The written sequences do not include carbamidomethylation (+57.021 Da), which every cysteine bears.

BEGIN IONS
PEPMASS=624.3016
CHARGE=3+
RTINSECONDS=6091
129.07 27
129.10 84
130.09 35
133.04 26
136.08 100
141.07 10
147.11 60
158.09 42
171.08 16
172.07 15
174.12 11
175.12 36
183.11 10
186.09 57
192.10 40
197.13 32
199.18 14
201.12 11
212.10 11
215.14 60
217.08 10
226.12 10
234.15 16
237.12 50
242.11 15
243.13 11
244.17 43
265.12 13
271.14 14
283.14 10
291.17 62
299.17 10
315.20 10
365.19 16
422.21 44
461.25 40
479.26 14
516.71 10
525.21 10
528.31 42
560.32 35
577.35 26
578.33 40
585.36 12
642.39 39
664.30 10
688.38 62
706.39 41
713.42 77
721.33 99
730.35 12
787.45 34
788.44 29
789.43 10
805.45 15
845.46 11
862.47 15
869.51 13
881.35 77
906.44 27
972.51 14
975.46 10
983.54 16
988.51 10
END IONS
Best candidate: EIVHVQVGQCGNQMGSK (very strong)
PTMs: only the fixed ones | Precursor mass error: +0.2 ppm | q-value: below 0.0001 | Source protein: Tubulin beta chain (TRIADDRAFT_22309, B3RS67) | Residues: 3-19 | Measured neutral mass: 1869.883 Da
Marked peaks: 129.10 (y_1-H2O), 130.09 (y_1-NH3), 133.04 (Imm-C(cam)), 147.11 (y_1), 158.09 (int GQ-CO), 172.07 (int GN), 186.09 (int GQ), 215.14 (a_2), 234.15 (y_2), 243.13 (b_2), 291.17 (y_3), 365.19 (int HVQ), 422.21 (y_4), 461.25 (b_4-H2O), 479.26 (b_4), 525.21 (y_10-NH3^2+), 560.32 (b_5-H2O), 578.33 (b_5), 664.30 (y_6), 688.38 (b_6-H2O), 706.39 (b_6), 721.33 (y_7), 787.45 (b_7-H2O), 788.44 (b_7-NH3), 805.45 (b_7), 845.46 (b_8-NH3), 862.47 (b_8), 881.35 (y_8), 972.51 (b_9-H2O)

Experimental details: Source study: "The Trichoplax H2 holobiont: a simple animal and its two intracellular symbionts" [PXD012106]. The sample material stems from Trichoplax sp. H2. Conditions of this sample: material: whole animals. Digestion enzyme: trypsin. Tandem mass spectra were obtained on Q Exactive by means of HCD fragmentation.